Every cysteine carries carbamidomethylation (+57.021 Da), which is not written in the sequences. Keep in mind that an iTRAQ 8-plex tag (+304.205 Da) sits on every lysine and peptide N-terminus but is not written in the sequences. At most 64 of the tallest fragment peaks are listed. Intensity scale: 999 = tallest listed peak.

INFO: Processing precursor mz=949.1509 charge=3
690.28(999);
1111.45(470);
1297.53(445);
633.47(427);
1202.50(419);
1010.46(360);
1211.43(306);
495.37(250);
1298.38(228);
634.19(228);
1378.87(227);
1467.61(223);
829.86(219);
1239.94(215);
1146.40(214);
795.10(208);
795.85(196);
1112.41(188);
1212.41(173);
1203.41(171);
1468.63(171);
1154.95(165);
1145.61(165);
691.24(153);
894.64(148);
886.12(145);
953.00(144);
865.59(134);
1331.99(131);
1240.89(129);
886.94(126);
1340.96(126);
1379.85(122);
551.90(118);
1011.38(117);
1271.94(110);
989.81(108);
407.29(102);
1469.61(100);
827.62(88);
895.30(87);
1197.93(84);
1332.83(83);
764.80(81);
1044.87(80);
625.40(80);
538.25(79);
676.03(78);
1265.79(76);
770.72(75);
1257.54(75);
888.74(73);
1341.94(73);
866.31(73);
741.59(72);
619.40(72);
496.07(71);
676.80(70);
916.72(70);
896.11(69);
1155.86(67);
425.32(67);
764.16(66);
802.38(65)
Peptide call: HKDLYLPLSLDDSDSLGDSM(ox) (confidence 99%)
Formula: C109[13C]14H197N29[15N]2O43S
Intensity explained: 59%
From protein: Neuronal migration protein doublecortin (Dcx, Q9ESI7)
Position in protein: 346-365
Precursor neutral mass: 2844.431 Da
Stretches of unproven order: K2-D3, P7-L8, S9-L10, S13-D14
Peak annotations:
- 425.32: y4
- 495.37: b3^2+
- 538.25: y5
- 551.90: b4^2+
- 625.40: y6
- 633.47: b5^2+
- 690.28: b6^2+
- 795.10: b8^2+
- 886.12: b10-H2O^2+
- 895.30: b10^2+
- 953.00: b11^2+
- 1010.46: b12^2+
- 1044.87: b13-H2O^2+
- 1111.45: b14^2+
- 1145.61: b15-H2O^2+
- 1154.95: b15^2+
- 1202.50: y19^2+
- 1211.43: b16^2+
- 1239.94: b17^2+
- 1257.54: y12
- 1265.79: b5
- 1297.53: b18^2+
- 1340.96: b19^2+
- 1378.87: b6
- 1379.85: b6 isotope
- 1467.61: y14
- 1468.63: y14 isotope

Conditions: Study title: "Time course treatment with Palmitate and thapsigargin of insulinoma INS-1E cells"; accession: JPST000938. The biological source of the sample is Rattus rattus. Proteins were subjected to digestion with trypsin. Peptides were fragmented with CID and the spectra were recorded on LTQ Orbitrap Velos. Fragment tolerance: 0.5 m/z.